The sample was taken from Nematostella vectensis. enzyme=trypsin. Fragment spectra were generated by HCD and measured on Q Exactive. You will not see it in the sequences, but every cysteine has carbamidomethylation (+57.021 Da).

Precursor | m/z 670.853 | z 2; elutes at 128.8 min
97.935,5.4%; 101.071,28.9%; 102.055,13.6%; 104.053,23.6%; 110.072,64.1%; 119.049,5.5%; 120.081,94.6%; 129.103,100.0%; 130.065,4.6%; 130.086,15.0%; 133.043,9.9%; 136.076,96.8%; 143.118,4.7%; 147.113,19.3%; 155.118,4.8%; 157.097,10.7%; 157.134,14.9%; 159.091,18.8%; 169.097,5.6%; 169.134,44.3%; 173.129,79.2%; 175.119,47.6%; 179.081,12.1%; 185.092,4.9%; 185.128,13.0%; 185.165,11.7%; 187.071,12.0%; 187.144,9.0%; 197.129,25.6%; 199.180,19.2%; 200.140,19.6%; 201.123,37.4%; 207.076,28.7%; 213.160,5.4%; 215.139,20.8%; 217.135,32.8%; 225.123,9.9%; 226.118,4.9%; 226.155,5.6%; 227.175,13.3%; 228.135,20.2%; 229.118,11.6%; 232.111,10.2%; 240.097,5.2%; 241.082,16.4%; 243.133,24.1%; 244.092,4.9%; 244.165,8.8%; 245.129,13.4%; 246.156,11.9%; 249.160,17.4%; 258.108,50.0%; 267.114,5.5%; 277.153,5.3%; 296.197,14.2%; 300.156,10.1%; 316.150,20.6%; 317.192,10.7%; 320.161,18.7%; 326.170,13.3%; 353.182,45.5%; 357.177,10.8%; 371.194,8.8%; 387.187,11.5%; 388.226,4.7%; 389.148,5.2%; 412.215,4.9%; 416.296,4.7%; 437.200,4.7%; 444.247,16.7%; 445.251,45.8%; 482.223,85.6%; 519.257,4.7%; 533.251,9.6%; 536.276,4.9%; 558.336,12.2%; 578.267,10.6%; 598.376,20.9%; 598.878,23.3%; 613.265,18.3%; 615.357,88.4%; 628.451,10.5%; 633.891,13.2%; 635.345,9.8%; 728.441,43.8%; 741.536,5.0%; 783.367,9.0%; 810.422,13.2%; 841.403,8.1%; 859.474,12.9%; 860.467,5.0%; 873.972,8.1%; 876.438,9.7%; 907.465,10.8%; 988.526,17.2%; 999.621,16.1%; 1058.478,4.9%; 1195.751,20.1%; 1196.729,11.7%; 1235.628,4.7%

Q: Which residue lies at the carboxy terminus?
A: Arginine, R.

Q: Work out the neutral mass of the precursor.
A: 1339.691 Da, the result of (m/z minus 1.00728) times 2.

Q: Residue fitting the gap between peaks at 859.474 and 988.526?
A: Observed 129.052, residue mass 129.043, matched to glutamate (E).

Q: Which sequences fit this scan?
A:
1. (-17.03)-QIQEMLGLGAAAR (very strong)

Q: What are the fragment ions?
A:
101.071 Imm-Q
102.055 Imm-E
104.053 Imm-M
175.119 y1
197.129 a2
225.123 b2
228.135 int(GLG)
246.156 y2
317.192 y3
353.182 b3
371.194 int(IQE)
388.226 y4
389.148 int(QEM)
445.251 y5
482.223 b4
558.336 y6
613.265 b5
615.357 y7
728.441 y8
783.367 b7
859.474 y9
988.526 y10

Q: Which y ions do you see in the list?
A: y1, y2, y3, y4, y5, y6, y7, y8, y9 and y10.

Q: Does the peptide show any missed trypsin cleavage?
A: No missed sites.

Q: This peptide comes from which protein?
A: Protein transport protein SEC23 (NEMVEDRAFT_v1g187740, A7SB00), residues 200 to 212.